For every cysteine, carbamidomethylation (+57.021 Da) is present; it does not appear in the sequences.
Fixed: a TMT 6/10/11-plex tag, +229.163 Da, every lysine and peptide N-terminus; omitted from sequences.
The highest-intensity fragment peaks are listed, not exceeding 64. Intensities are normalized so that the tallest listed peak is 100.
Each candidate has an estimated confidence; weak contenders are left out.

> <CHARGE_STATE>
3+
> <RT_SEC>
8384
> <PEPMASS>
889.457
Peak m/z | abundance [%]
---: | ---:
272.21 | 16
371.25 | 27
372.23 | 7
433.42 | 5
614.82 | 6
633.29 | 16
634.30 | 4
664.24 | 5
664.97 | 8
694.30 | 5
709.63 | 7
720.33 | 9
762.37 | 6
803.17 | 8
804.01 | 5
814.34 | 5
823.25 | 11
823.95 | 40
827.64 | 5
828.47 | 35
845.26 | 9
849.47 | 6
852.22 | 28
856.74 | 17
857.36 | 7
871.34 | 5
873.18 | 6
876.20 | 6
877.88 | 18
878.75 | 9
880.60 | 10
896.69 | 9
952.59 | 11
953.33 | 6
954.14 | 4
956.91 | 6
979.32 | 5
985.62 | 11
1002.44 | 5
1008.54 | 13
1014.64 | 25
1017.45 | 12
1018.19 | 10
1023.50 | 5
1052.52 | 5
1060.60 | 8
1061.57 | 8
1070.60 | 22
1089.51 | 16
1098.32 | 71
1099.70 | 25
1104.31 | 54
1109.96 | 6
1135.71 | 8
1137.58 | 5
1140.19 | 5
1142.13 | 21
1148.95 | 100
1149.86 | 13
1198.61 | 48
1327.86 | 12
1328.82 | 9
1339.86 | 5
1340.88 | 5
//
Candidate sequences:
1. GATSSSPENPAVSTEFLEYVVPR [high, 90%]
Modified residues: only the fixed ones | Cleavages seen: 10 of 22 | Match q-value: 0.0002 | Protein's organism: Paratrimastix pyriformis | Stretches of unproven order: G1-T3, P7-N9, P10-A11, S13-E15, E18-V20, P22-R23
Identified fragments:
- 272.21: y(2)
- 371.25: y(3)
- 372.23: y(3) 13C
- 614.82: b(11)++
- 633.29: y(5) or b(5)
- 720.33: b(6)
- 762.37: y(6)
- 823.25: b(15)++
- 896.69: b(16)++
- 1008.54: b(18)-H2O++ or y(18)-H2O++
- 1017.45: y(18)++ or b(18)++
- 1060.60: b(9)
- 1104.31: y(20)++
- 1148.95: b(20)++
- 1327.86: b(12)
- 1328.82: b(12) 13C
- 1339.86: y(11)
- 1340.88: y(11) 13C

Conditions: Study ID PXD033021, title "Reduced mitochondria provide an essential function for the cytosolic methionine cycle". The biological material was derived from Paratrimastix pyriformis. The sample: material: cells; tmt channels: differential centrifugation subcellular fractions (LOPIT). Digested with trypsin. Tandem mass spectra were obtained on Orbitrap Fusion by means of CID fragmentation. Fragments were measured at unit resolution, so match them within 0.5 m/z.